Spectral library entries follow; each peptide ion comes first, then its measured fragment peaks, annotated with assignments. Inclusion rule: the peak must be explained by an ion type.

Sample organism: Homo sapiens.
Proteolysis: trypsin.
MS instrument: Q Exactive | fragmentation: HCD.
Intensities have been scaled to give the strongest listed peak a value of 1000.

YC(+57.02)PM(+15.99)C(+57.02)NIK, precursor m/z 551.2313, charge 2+
x=136.076 y=1000 (Y immonium)
x=778.360 y=615 (y6)
x=714.362 y=605 (y6-64)
x=389.683 y=194 (y6^2)
x=324.102 y=185 (b2)
x=296.107 y=160 (a2)
x=534.272 y=143 (y4)
x=519.172 y=108 (internal PM(+15.99)C(+57.02)N)
x=632.253 y=103 (internal PM(+15.99)C(+57.02)NI)
x=129.103 y=102 (y1-18)
x=357.685 y=82 (y6-64^2)
x=617.309 y=68 (y5-64)
x=147.113 y=65 (y1)
x=133.043 y=61 (C(cam) immonium)
x=469.699 y=55 (y7^2)
x=681.307 y=53 (y5)
x=405.128 y=43 (internal C(+57.02)PM(+15.99))
x=130.087 y=41 (y1-17)
x=374.242 y=31 (y3)
Estimated confidence: confident

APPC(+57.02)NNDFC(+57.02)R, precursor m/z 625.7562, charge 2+
x=1082.417 y=1000 (y8)
x=590.240 y=838 (y9^2)
x=141.102 y=479 (a2)
x=541.709 y=278 (y8^2)
x=169.098 y=266 (b2)
x=985.351 y=167 (y7)
x=825.329 y=141 (y6)
x=482.218 y=131 (y3)
x=175.119 y=68 (y1)
Estimated confidence: confident

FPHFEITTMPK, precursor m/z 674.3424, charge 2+
x=244.166 y=1000 (y2)
x=110.072 y=622 (H immonium)
x=552.284 y=572 (y9^2)
x=129.103 y=460 (y1-18)
x=120.081 y=370 (F immonium)
x=147.113 y=280 (y1)
x=966.505 y=244 (y8)
x=226.155 y=213 (y2-18)
x=285.135 y=175 (internal HF)
x=235.121 y=161 (internal PH)
x=819.430 y=157 (y7)
x=187.145 y=156 (internal IT-28)
x=382.186 y=153 (b3)
x=600.810 y=122 (y10^2)
x=257.141 y=115 (internal HF-28)
x=215.140 y=102 (internal IT)
x=104.054 y=101 (M immonium)
x=1103.546 y=92 (y9)
x=217.134 y=91 (a2)
x=130.087 y=90 (y1-17)
x=102.056 y=75 (E immonium)
x=375.206 y=74 (y3)
x=245.129 y=73 (b2)
x=690.381 y=72 (y6)
x=364.178 y=71 (b3-18)
x=577.299 y=70 (y5)
x=527.264 y=66 (internal HFEI)
x=1086.508 y=61 (b9-18)
x=414.178 y=36 (internal HFE)
x=624.316 y=32 (internal PHFEI)
x=511.231 y=30 (internal PHFE)
Estimated confidence: confident

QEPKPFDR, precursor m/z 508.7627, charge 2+
x=759.417 y=1000 (y6)
x=534.269 y=994 (y4)
x=226.155 y=537 (internal PK)
x=175.119 y=508 (y1)
x=500.252 y=495 (parent-17^2)
x=499.759 y=332 (parent-18^2)
x=230.114 y=322 (a2)
x=240.098 y=304 (b2-18)
x=380.211 y=216 (y6^2)
x=516.258 y=201 (y4-18)
x=258.109 y=147 (b2)
x=241.082 y=107 (b2-17)
x=662.359 y=105 (y5)
x=101.072 y=82 (a1)
x=517.245 y=65 (y4-17)
x=435.728 y=31 (y7-18^2)
x=742.388 y=31 (y6-17)
x=112.088 y=31 (R-17 immonium)
x=157.109 y=31 (y1-18)
x=824.396 y=30 (b7-18)
x=102.055 y=29 (E immonium)
x=437.212 y=25 (y3)
x=120.082 y=22 (F immonium)
x=290.146 y=19 (y2)
Estimated confidence: confident